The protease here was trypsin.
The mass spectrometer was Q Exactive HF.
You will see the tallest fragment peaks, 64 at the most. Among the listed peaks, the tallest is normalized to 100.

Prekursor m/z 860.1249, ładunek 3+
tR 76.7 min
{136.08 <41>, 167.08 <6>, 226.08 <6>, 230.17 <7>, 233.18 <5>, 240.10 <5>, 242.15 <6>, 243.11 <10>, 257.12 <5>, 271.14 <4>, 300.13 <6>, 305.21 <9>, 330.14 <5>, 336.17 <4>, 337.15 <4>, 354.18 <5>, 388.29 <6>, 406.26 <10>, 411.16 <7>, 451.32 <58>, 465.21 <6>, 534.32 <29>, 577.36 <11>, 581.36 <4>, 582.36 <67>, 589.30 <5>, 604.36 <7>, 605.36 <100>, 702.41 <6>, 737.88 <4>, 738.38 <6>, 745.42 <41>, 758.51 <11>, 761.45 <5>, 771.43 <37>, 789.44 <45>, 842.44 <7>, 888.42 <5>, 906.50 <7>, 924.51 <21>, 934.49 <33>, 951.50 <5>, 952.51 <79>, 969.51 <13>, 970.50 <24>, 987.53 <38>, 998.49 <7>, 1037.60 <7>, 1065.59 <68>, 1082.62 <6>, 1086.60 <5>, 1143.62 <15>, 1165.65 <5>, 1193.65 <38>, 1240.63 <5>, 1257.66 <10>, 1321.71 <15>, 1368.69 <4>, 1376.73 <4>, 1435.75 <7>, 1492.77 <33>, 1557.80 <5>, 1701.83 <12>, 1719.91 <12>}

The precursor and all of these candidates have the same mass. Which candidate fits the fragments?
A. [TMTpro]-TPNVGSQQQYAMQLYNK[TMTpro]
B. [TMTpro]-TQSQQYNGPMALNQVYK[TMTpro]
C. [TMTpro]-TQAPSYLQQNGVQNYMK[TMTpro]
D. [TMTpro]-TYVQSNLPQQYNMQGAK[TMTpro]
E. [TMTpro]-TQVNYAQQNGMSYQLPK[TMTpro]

C ([TMTpro]-TQAPSYLQQNGVQNYMK[TMTpro]). Matched b and y ion counts: 2 for A, 3 for B, 19 for C, 3 for D and 3 for E.

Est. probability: 0.99
Peak identities: 451.32 = y1+ | 582.36 = y2+ | 745.42 = y3+ | 987.53 = y5+ | 1086.60 = y6+ | 1143.62 = y7+ | 1257.66 = y8+ | 406.26 = b1+ | 534.32 = b2+ | 605.36 = b3+ | 702.41 = b4+ | 789.44 = b5+ | 952.51 = b6+ | 1065.59 = b7+ | 1193.65 = b8+ | 1321.71 = b9+ | 1435.75 = b10+ | 1492.77 = b11+ | 1719.91 = b13+ | 842.44 = y4-NH3+ | 970.50 = y5-NH3+ | 1240.63 = y8-NH3+ | 1368.69 = y9-NH3+ | 771.43 = b5-H2O+ | 934.49 = b6-H2O+ | 577.36 = a3+ | 761.45 = a5+ | 924.51 = a6+ | 1037.60 = a7+ | 1165.65 = a8+ | 242.15 = int. LQ | 243.11 = int. QN | 257.12 = int. QQ | 271.14 = int. NGV | 300.13 = int. QNG | 589.30 = int. PSYLQ | 136.08 = imm. Y | 305.21 = cleaved tag